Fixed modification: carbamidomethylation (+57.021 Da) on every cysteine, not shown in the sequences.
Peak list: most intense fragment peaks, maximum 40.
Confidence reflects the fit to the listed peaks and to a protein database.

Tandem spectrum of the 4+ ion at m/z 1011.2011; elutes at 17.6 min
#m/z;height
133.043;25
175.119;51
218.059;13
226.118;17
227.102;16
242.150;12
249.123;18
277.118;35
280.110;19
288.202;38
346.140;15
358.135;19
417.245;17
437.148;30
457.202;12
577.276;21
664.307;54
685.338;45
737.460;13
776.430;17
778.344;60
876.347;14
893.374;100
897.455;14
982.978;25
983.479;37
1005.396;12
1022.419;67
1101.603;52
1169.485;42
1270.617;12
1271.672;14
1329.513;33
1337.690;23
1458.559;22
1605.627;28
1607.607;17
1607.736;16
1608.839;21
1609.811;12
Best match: LSLQNTAEIQHCLVNAGDVGCGVFECFEN[+0.9840]NSCEIR
Chance of being right: 70%
Other possibilities: LSLQNTAEIQHCLVNAGDVGCGVFECFENN[+0.9840]SCEIR (20%)
Positional isomers that this scan does not fully resolve.
Source protein: Stanniocalcin-2 (STC2, O76061); Position in protein: 45-79; Organism: Homo sapiens
Interpreted peaks (best match):
175.119 → y1
288.202 → y2
417.245 → y3
577.276 → y4
664.307 → y5
778.344 → y6
893.374 → y7
1022.419 → y8
1169.485 → y9
1329.513 → y10
1458.559 → y11
1605.627 → y12
982.978 → b18 2+
876.347 → y7-NH3
1005.396 → y8-NH3
218.059 → internal-GC
242.150 → internal-LQ
249.123 → internal-FE-CO
277.118 → internal-FE
358.135 → internal-NAGD
437.148 → internal-FEC
133.043 → C(cam) immonium
983.479 → b18 2+ isotope

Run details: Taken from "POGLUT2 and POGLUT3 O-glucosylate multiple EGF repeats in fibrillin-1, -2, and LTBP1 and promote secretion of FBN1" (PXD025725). The material is from Homo sapiens. The proteins were cleaved with trypsin. Precursors were fragmented using HCD; instrument: Q Exactive.